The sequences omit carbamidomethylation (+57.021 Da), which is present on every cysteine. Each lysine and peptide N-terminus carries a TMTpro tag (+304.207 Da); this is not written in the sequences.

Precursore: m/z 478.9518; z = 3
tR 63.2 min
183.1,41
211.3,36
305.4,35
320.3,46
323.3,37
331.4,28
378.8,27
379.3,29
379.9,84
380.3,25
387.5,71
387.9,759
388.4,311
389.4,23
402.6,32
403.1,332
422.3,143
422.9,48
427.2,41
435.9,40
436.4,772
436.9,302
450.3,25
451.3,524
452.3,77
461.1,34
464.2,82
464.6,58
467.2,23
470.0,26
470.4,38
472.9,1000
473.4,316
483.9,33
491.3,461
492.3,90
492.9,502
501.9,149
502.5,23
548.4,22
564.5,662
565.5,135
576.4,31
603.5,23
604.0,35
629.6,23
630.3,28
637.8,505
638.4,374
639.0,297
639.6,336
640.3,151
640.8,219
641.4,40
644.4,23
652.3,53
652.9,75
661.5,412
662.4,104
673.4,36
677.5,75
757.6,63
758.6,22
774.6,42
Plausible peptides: {"DRTPPLLYR": 0.70}
Observed mass: 1433.834 Da
Fragment assignments:
mz,ion
451.3,y3
564.5,y4
661.5,y5
331.4,y5 2+
379.9,y6 2+
576.4,b2
677.5,b3
774.6,b4
387.9,b4 2+
436.4,b5 2+
492.9,b6 2+
548.4,a2
472.9,precursor-H2O 3+
452.3,y3 iso1
565.5,y4 iso1
662.4,y5 iso1

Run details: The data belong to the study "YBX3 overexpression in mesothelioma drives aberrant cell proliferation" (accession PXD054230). Material from Homo sapiens was analysed. Digestion enzyme: trypsin. Setup: Orbitrap Fusion Lumos, CID. MS2 resolution: low (0.5 m/z tolerance).